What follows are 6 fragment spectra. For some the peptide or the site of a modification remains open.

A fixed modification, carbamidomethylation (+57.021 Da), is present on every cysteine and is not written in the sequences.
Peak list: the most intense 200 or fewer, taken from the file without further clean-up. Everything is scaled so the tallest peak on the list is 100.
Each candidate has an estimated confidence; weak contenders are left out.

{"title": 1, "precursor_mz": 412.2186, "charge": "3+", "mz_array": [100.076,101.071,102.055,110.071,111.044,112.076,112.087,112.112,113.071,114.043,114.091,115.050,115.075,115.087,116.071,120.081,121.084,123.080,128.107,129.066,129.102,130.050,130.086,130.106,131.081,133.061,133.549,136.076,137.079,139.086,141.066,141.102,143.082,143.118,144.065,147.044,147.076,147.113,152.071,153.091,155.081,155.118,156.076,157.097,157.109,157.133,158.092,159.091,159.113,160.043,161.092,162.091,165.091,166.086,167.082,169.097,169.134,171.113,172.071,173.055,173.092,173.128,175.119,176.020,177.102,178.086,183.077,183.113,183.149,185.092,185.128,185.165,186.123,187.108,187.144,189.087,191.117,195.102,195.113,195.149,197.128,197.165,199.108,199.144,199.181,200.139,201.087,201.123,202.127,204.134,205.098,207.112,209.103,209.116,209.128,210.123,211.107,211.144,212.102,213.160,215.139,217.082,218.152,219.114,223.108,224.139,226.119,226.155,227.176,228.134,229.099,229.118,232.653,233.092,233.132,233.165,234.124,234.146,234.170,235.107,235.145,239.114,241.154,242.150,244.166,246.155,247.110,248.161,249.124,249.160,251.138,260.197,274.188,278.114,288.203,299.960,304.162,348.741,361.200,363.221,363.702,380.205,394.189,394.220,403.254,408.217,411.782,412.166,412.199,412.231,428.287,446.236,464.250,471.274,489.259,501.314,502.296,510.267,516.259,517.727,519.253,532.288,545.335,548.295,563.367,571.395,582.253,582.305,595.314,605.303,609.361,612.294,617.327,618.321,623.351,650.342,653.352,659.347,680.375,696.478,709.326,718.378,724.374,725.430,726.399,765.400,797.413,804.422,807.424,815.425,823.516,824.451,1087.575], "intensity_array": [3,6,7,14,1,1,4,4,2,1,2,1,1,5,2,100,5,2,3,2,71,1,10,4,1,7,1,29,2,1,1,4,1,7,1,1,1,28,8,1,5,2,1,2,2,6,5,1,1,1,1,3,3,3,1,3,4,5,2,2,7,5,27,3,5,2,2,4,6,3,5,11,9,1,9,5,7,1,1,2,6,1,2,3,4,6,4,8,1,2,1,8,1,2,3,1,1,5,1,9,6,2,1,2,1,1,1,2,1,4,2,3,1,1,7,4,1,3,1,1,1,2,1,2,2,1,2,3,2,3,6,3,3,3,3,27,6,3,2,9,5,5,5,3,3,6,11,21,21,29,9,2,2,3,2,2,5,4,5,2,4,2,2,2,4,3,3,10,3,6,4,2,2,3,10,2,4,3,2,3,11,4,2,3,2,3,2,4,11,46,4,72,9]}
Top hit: FSGKPTDDIVR [80%]; none of these [20%]
Peaks accounted for: {"112.09": "imm(R-NH3)", "120.08": "imm(F)", "121.08": "imm(F) 13C", "157.11": "y1-H2O", "158.09": "y1-NH3", "175.12": "y1", "207.11": "a2", "235.11": "b2", "274.19": "y2", "408.22": "y7^2", "502.30": "y4", "617.33": "y5", "618.32": "b6", "718.38": "y6", "797.41": "y7-H2O", "815.43": "y7", "1087.58": "y10"}

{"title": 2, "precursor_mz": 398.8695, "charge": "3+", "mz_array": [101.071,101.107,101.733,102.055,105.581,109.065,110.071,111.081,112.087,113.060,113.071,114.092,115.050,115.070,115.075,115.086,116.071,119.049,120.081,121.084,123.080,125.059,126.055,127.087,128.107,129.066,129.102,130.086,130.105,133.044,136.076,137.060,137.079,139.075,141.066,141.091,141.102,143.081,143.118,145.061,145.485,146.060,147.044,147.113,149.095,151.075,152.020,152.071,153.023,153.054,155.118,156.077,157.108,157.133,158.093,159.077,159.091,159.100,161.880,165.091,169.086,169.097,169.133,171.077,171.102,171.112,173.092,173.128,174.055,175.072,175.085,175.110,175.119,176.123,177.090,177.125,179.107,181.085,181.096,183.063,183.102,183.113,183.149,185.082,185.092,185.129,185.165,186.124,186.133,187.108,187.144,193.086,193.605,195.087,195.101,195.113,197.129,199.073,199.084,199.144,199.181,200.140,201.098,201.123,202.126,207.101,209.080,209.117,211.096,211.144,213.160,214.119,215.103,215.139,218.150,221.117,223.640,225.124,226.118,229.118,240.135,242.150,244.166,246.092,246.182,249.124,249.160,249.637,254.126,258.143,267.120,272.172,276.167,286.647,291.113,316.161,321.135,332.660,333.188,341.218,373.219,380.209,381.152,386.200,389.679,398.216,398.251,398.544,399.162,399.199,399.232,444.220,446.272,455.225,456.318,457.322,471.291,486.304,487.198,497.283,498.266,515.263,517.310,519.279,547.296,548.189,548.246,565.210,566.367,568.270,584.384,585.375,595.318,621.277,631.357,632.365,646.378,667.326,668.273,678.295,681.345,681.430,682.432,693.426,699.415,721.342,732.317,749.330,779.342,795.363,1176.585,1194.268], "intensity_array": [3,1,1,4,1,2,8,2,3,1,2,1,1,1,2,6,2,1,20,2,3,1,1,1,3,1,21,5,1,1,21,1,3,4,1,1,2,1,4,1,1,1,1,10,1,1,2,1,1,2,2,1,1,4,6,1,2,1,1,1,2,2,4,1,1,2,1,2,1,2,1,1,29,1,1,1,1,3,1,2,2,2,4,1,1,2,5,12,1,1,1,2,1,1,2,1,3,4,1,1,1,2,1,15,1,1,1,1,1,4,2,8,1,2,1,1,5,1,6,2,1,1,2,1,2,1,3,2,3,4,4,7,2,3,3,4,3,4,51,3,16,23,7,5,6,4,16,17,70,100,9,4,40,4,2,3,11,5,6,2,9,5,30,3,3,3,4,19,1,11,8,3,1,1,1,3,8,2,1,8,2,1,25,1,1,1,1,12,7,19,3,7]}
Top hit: no peptide assigned

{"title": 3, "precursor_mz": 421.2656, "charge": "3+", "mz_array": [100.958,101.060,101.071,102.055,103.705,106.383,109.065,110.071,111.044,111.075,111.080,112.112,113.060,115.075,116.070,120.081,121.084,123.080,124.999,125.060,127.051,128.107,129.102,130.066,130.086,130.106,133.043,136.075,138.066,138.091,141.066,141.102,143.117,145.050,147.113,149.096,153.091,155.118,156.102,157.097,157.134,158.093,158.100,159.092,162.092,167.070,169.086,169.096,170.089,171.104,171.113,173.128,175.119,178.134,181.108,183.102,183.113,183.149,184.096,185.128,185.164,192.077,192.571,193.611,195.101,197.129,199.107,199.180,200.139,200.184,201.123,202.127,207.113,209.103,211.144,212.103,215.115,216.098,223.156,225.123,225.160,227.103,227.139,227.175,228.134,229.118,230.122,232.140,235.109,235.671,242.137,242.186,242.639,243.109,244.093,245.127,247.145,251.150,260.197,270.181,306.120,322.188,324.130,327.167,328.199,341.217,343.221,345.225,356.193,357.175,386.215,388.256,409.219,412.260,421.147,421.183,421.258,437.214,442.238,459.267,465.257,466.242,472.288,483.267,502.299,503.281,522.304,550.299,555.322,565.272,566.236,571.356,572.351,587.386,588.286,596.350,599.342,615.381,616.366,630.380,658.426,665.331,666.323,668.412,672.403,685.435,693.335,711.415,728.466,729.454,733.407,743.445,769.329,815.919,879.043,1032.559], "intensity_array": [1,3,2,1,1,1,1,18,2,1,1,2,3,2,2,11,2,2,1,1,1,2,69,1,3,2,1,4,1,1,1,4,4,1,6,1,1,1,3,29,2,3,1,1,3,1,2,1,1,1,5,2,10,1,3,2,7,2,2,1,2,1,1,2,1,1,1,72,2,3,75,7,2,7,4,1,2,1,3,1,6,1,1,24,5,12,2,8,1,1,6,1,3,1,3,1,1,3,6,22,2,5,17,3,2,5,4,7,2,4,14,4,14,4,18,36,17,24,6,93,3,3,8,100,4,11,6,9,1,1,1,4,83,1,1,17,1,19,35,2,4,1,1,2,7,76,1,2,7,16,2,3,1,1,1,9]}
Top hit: unassigned

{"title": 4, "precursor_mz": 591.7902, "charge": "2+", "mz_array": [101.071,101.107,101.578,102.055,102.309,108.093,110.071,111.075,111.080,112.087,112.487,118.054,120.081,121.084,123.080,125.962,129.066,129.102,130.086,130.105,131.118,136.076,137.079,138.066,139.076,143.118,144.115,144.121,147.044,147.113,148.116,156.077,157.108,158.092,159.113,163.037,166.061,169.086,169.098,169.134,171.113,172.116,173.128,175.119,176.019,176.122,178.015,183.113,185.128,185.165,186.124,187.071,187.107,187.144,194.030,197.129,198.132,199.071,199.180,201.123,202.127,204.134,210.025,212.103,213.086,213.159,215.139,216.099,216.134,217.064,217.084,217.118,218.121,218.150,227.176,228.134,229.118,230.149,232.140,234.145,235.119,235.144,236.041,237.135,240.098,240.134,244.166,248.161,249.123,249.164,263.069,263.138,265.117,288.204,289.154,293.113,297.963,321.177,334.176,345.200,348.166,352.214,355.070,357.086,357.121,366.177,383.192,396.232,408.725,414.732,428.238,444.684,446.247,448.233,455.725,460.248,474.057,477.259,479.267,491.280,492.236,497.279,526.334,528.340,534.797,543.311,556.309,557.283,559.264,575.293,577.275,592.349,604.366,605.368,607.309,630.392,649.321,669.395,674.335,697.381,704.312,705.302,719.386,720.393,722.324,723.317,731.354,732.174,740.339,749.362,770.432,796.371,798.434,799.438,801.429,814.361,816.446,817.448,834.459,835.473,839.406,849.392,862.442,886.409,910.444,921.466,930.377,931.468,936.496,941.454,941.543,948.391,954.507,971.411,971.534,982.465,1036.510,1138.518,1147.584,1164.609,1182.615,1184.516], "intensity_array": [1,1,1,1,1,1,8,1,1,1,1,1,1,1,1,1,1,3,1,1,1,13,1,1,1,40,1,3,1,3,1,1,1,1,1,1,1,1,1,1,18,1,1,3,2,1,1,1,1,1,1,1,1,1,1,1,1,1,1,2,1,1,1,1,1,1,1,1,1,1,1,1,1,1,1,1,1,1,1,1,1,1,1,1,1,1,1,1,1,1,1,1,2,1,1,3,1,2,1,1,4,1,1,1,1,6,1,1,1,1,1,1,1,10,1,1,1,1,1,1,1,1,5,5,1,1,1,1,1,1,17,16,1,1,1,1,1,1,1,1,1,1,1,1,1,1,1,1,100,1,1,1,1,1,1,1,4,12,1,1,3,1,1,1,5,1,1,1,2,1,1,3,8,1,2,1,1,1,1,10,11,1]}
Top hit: unknown

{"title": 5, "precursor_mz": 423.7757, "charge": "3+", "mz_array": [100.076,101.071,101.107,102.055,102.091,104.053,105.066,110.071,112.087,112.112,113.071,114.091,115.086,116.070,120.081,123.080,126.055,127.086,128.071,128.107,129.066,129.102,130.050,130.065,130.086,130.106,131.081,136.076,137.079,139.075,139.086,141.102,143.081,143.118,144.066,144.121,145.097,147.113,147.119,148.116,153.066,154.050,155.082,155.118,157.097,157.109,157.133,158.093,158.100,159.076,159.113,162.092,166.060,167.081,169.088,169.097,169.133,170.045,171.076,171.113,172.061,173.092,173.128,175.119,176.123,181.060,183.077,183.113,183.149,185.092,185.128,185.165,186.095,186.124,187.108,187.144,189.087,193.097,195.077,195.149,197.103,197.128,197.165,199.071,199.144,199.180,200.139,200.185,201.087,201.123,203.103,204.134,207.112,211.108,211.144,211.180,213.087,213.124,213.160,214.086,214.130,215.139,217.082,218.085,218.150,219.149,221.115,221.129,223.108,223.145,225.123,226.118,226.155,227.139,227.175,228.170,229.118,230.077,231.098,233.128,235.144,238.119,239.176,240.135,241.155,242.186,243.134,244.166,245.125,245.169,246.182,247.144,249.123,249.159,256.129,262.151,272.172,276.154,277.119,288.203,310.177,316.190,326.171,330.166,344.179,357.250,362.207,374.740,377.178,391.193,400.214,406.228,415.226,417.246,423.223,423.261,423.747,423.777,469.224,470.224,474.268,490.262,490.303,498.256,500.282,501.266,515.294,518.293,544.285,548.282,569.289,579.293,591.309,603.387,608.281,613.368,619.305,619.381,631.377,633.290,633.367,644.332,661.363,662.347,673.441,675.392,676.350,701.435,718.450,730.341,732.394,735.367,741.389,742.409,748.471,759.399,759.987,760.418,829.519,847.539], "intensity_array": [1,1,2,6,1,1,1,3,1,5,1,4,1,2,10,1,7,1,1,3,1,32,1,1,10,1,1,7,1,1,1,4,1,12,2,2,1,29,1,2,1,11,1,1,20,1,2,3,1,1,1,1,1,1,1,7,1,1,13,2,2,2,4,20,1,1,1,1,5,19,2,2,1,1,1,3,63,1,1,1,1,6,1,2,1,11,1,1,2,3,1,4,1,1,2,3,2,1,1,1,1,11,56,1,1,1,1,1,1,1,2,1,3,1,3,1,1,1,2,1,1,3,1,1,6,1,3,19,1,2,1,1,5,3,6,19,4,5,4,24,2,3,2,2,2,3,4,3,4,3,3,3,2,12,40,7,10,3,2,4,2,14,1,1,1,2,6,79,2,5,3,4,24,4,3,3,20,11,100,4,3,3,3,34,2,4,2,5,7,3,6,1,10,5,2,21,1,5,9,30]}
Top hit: not identified

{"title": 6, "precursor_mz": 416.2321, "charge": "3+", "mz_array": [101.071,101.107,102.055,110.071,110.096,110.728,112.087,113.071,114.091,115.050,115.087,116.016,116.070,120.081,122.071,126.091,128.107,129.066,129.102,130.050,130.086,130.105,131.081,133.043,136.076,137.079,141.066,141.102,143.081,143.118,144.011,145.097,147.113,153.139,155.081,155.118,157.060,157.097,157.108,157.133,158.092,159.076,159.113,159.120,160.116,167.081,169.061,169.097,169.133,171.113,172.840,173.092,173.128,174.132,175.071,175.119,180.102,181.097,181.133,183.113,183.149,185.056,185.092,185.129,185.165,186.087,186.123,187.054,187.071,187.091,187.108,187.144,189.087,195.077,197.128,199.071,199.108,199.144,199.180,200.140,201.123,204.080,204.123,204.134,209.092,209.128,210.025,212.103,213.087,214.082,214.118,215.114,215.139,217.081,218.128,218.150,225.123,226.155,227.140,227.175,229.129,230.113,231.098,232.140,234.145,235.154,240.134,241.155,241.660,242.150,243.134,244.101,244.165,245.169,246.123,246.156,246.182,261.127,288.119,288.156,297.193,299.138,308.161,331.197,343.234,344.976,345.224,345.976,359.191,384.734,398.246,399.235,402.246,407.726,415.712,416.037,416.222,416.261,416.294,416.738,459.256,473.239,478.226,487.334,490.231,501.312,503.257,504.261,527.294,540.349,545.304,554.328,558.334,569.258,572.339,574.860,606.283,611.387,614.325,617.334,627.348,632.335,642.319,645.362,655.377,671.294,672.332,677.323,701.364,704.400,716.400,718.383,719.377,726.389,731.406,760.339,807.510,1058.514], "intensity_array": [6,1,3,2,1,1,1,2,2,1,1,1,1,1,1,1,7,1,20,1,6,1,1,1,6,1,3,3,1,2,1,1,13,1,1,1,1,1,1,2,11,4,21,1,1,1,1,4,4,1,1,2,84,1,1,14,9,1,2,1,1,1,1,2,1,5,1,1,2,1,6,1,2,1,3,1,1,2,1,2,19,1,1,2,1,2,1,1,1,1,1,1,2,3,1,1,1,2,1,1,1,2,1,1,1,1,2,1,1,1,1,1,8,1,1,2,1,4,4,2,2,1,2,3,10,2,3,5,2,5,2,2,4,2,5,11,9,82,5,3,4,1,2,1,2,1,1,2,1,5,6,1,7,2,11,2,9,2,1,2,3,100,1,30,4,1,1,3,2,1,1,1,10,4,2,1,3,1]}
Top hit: unassigned

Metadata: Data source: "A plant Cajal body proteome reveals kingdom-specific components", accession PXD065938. The sample was taken from Nicotiana benthamiana. The digest was prepared with trypsin. The software merged each recognised isotope cluster into one peak at charge 1.